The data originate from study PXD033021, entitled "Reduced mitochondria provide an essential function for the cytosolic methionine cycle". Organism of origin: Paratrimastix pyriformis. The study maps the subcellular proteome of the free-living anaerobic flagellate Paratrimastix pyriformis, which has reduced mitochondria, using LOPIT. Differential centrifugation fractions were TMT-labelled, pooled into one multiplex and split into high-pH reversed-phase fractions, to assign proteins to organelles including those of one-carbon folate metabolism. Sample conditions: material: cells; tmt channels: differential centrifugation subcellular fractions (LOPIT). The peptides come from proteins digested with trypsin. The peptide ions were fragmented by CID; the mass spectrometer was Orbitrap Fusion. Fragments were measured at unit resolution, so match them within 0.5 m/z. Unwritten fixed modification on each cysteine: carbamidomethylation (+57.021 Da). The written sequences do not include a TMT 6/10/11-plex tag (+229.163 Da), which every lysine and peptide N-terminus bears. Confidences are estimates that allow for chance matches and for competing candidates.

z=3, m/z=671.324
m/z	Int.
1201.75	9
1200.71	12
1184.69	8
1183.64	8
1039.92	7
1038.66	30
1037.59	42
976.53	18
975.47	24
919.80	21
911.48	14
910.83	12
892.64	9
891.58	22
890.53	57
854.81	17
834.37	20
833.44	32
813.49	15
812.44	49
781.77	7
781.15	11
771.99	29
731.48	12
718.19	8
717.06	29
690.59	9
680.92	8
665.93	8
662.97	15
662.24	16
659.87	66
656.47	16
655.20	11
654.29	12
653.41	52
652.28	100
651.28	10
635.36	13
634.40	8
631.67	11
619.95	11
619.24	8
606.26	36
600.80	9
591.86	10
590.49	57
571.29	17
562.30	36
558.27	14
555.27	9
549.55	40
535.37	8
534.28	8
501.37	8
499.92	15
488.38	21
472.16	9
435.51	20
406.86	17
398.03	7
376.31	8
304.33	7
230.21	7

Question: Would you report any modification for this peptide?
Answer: Negative.

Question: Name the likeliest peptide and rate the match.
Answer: LEVFDGFYCPNHER, very high

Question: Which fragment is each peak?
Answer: y5 = 652.28 | y9++ = 590.49 | b6 = 890.53 | y5 13C = 653.41 | y6 = 812.44 | b7 = 1037.59 | b5 = 833.44 | b7 13C = 1038.66 | y7 = 975.47 | b6 13C = 891.58 | y7++ = 488.38 | b13++ = 919.80 | b5 13C = 834.37 | y7 13C = 976.53 | y6++ = 406.86 | b3 = 571.29 | b12++ = 854.81 | y6 13C = 813.49 | y5-NH3 = 635.36 | b8 = 1200.71 | b8-H2O++ = 591.86 | b2 = 472.16 | y4 = 555.27 | b8 13C = 1201.75 | b8++ = 600.80 | b9++ = 680.92 | y5-H2O = 634.40 | y2 = 304.33

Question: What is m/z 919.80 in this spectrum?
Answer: m/z 919.80, ion b13++, the first 13 residues (LEVFDGFYCPNHE), charge 2+.

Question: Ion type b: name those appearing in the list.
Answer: b2, b3, b5, b6, b7, b8, b9, b12 and b13.